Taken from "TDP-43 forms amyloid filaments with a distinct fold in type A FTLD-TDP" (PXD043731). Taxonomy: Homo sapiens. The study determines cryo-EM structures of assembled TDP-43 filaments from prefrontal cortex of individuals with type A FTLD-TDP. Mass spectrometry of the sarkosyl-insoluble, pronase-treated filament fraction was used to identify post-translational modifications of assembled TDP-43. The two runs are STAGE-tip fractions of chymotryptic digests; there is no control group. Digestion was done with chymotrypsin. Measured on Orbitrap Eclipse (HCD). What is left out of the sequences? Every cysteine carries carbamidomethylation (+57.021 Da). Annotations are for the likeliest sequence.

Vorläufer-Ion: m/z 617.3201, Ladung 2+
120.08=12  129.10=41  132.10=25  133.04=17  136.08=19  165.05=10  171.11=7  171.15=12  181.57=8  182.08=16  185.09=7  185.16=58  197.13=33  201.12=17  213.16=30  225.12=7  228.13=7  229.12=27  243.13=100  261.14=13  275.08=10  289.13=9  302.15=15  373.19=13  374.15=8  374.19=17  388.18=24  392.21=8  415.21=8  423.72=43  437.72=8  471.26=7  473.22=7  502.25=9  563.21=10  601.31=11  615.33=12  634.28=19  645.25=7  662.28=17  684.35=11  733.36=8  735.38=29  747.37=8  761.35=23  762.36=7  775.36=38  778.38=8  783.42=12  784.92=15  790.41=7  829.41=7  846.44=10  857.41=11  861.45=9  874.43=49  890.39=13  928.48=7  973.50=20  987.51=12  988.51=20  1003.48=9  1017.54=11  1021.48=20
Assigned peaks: y_1 +L = 132.10; y_2 +E = 261.14; y_6 = 733.36; y_7 +K = 861.45; y_8 +C = 1021.48; b_2 +VL = 213.16; b_3 +C = 373.19; b_5 +KN = 615.33; b_6 +C = 775.36; b_6++ = 388.18; b_7 +V = 874.43; b_7++ = 437.72; b_8 +V = 973.50; y_2-H2O = 243.13; b_7-NH3 = 857.41; a_2 = 185.16; a_7 = 846.44; int. VE-CO = 201.12; int. VE = 229.12; int. NC = 275.08; int. CK = 289.13; int. NCV = 374.15; int. NCVV = 473.22; int. KNCV = 502.25; int. CKNC = 563.21; Imm-C(cam) = 133.04
Possible peptides:
1) VLCKNCVVEL (confidence 0.99)
Mods: only the fixed ones
Elemental formula: C52H92N14O16S2
Calculated monoisotopic mass: 1232.6257 Da
Error: -0.1 ppm
Bond coverage: 8 of 9
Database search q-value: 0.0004
From protein: Heterogeneous nuclear ribonucleoprotein U-like protein 2 (HNRNPUL2, Q1KMD3)
Position in protein: 403-412
Measured neutral mass: 1232.626 Da